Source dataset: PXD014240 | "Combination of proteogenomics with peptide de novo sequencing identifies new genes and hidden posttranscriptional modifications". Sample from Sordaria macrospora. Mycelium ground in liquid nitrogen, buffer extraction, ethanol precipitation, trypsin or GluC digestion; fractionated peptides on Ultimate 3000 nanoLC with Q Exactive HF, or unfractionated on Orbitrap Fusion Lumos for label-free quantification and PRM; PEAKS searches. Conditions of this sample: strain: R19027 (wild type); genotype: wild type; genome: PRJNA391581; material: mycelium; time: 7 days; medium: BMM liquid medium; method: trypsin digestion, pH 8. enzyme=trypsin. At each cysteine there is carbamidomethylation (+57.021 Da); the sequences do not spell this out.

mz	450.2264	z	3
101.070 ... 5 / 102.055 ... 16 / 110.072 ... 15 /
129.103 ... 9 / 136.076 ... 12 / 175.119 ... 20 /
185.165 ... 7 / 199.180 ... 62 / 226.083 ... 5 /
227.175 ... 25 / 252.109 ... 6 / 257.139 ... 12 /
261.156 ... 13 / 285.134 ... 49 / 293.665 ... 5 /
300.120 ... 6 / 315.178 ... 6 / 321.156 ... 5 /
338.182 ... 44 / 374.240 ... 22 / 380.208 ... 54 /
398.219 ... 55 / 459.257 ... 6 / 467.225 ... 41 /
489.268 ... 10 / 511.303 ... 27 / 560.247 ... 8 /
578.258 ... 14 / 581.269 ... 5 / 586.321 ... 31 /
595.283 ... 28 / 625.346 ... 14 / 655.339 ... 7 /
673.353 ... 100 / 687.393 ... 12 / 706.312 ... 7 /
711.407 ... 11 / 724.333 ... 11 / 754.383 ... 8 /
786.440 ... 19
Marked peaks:
- 175.12: y1+ +R
- 338.18: y2+ +Y
- 467.23: y3+ +E
- 595.28: y4+ +Q
- 724.33: y5+ +E
- 285.13: b2+ +HF
- 398.22: b3+ +L
- 511.30: b4+ +L
- 625.35: b5+ +N
- 754.38: b6+ +E
- 321.16: y2-NH3+
- 578.26: y4-NH3+
- 706.31: y5-H2O+
- 380.21: b3-H2O+
- 257.14: a2+
- 199.18: int(LL-CO)
- 227.18: int(LL)
- 101.07: immonium Q
- 102.06: immonium E
- 110.07: immonium H
- 136.08: immonium Y
Match: HFLLNEQEYR (firm, 99%)
Modified residues: none
Chemical formula: C61H89N17O18
Theoretical neutral mass: 1347.6571 Da
Precursor error: +0.2 ppm
Bonds covered: 8 of 9
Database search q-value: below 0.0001
Protein: beta-glucosidase (SMACR_03290, A0A8S9A298)
Position in protein: 250-259
Organism: Sordaria macrospora
Observed mass: 1347.657 Da
Order taken from the database: H1-F2